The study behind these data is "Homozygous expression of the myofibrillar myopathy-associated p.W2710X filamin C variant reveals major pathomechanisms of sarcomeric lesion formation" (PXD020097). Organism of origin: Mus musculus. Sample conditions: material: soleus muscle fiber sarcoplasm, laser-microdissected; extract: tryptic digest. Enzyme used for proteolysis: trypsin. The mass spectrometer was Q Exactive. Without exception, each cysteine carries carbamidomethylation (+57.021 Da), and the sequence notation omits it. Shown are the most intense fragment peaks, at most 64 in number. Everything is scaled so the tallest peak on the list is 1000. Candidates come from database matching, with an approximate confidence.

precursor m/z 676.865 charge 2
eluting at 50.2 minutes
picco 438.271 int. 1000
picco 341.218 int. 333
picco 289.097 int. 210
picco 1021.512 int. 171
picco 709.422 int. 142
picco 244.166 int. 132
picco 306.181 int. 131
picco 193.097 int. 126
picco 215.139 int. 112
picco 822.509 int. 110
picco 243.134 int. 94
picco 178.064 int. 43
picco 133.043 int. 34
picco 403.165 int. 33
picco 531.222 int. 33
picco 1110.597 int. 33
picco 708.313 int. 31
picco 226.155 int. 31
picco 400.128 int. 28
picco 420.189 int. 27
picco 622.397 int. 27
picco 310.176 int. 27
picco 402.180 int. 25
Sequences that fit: {"LECQISAIPPPK": "99%"}
Backbone bonds with an ion: 8 of 11
Measured neutral mass: 1351.715 Da
Fragment annotation: {"438.271": "y4", "341.218": "y3", "289.097": "int(CQ)", "709.422": "y7", "244.166": "y2", "215.139": "a2", "822.509": "y8", "243.134": "b2", "133.043": "imm(C(cam))", "403.165": "b3", "531.222": "b4", "1110.597": "y10", "226.155": "y2-H2O", "622.397": "y6", "402.180": "int(CQI)"}